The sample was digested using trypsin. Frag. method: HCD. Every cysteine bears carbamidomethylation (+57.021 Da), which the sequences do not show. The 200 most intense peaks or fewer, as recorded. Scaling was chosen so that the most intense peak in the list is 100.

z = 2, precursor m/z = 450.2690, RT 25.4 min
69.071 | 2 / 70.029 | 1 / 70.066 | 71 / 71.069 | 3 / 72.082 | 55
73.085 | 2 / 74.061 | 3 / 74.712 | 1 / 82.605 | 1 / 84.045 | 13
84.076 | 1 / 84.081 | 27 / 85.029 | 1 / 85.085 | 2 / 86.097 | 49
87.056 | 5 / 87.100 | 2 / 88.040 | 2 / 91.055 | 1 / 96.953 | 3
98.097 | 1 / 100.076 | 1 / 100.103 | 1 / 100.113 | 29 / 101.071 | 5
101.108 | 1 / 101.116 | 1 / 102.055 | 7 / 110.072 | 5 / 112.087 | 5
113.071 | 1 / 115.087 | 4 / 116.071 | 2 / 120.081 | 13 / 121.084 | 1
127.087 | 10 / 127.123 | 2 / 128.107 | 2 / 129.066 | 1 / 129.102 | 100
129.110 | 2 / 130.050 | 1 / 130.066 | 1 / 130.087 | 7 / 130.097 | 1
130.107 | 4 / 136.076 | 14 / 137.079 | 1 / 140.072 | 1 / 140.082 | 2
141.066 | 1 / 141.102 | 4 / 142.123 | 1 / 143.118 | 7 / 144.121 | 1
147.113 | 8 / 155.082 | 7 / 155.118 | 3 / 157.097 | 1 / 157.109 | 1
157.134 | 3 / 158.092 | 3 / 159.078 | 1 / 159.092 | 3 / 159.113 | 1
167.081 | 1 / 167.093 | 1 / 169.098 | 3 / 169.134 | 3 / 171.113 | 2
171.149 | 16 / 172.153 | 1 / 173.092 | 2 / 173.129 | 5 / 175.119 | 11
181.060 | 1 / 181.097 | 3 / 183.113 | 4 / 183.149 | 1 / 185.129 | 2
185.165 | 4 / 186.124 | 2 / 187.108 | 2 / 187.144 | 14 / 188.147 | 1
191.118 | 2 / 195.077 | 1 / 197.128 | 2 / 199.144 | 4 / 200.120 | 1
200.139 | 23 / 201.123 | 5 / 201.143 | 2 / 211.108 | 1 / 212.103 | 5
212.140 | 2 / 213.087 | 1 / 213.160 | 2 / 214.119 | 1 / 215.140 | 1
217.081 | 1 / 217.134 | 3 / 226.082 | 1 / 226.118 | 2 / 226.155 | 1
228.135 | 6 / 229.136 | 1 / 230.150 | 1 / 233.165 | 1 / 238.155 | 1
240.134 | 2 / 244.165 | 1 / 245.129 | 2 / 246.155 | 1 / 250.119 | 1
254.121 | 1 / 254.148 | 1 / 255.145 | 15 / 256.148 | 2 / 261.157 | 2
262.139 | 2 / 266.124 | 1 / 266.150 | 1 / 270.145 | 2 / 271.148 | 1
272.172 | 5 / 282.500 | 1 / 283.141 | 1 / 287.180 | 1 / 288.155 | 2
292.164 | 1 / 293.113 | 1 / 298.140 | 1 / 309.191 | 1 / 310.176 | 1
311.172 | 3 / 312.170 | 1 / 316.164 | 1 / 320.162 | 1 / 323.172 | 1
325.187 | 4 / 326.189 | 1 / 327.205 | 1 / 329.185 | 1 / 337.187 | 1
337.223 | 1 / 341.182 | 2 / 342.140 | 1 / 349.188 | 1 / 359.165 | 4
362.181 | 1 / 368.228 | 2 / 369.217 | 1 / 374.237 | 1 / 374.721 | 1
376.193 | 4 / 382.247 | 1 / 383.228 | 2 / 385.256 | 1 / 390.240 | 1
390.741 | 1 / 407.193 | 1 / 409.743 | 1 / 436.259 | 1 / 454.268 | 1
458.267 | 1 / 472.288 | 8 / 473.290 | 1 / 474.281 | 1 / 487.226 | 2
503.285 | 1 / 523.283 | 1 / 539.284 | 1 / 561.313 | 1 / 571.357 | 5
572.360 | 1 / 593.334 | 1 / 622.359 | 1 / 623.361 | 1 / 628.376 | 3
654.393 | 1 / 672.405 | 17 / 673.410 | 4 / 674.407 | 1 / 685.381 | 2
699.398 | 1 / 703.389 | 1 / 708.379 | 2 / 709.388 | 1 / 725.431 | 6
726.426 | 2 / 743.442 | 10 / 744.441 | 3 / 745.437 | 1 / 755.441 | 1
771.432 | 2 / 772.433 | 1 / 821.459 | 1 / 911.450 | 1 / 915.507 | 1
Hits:
1. KGIESLPR, secure, 99%
Mods: none
Chemical formula: C39H70N12O12
Calculated mass: 898.5236 Da
Explained intensity: 29%
Bond coverage: 6 of 7
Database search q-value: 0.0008
Measured neutral mass: 898.523 Da
Order not shown by the fragments: I3-E4
Assigned peaks:
y1	175.119
y2	272.172
y3	385.256
y4	472.288
y7	771.432
b2	186.124
y1-H2O	157.109
y1-NH3	158.092
y2-NH3	255.145
y3-NH3	368.228
y4-NH3 2+	228.135
y5-H2O 2+	292.164
b2-NH3	169.098
a1	101.108
Imm-P	70.066
Imm-E-H2O	84.045
Imm-K-NH3	84.081
Imm-L/I	86.097
Imm-E	102.055
Imm-R-NH3	112.087
Imm-P isotope	71.069
Imm-K-NH3 isotope	85.085
Imm-L/I isotope	87.100
y2-NH3 isotope	256.148
y4 isotope	473.290
y7 isotope	772.433